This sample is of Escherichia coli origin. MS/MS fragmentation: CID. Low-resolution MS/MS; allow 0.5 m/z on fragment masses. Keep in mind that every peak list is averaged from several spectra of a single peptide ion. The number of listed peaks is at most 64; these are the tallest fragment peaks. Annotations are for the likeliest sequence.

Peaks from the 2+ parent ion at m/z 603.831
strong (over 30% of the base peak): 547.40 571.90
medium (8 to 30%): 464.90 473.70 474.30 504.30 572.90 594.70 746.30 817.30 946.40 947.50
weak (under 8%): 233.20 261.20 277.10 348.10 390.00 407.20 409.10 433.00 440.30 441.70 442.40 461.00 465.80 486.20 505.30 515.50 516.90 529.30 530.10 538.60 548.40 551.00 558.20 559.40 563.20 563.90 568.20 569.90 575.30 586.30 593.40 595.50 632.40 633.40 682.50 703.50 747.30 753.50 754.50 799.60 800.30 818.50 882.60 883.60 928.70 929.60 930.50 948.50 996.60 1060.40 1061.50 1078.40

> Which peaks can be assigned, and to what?
y3 +M(ox)LK at 407.20; y4 +P at 504.30; y5 +K at 632.40; y6 +N at 746.30; y7 +A at 817.30; y8 +E at 946.40; y8(2+) at 473.70; y9(2+) +F at 547.40; b2 +IF at 261.20; b5 +EAN at 575.30; b6 +K at 703.50; b8 +PM(ox) at 947.50; y8-H2O(2+) at 464.90; b5-NH3 at 558.20; a2 at 233.20; prec-H2O(2+) at 594.70; y4 M+1 at 505.30; y5 M+1 at 633.40; y6 M+1 at 747.30; b8 M+1 at 948.50

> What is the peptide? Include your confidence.
1. IFEANKPM(ox)LK, secure, 99%

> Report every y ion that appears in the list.
y3, y4, y5, y6, y7, y8 and y9.

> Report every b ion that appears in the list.
b2, b5, b6 and b8.